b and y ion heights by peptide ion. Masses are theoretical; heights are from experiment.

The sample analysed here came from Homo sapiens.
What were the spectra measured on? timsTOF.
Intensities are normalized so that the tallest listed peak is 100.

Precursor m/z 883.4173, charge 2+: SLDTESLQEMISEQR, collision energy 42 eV
303.18 | 59 [y2+]
316.15 | 99 [b3+]
432.22 | 44 [y3+]
519.25 | 100 [y4+]
632.34 | 21 [y5+]
633.27 | 64 [b6+]
746.36 | 34 [b7+]
763.38 | 53 [y6+]
874.42 | 19 [b8+]
892.42 | 47 [y7+]
1003.46 | 9 [b9+]
1020.48 | 51 [y8+]
1133.56 | 95 [y9+]
1247.58 | 58 [b11+]

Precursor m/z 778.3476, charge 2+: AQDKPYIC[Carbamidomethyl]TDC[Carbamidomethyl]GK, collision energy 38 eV
364.16 | 60 [y3+]
443.22 | 43 [b4+]
479.19 | 100 [y4+]
580.24 | 81 [y5+]
740.27 | 42 [y6+]
816.43 | 33 [b7+]
1016.42 | 51 [y8+]
1113.47 | 85 [y9+]
1192.53 | 33 [b10+]

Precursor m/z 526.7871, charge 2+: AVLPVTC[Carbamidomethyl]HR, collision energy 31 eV
312.18 | 18 [y2+]
381.25 | 18 [b4+]
472.21 | 29 [y3+]
573.26 | 55 [y4+]
672.32 | 39 [y5+]
769.38 | 100 [y6+]
882.46 | 20 [y7+]

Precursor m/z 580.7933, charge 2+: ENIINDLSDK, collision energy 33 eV
244.09 | 47 [b2+]
357.18 | 33 [b3+]
470.26 | 15 [b4+]
691.33 | 71 [y6+]
804.41 | 100 [y7+]
812.41 | 15 [b7+]
917.49 | 84 [y8+]
1014.47 | 14 [b9+]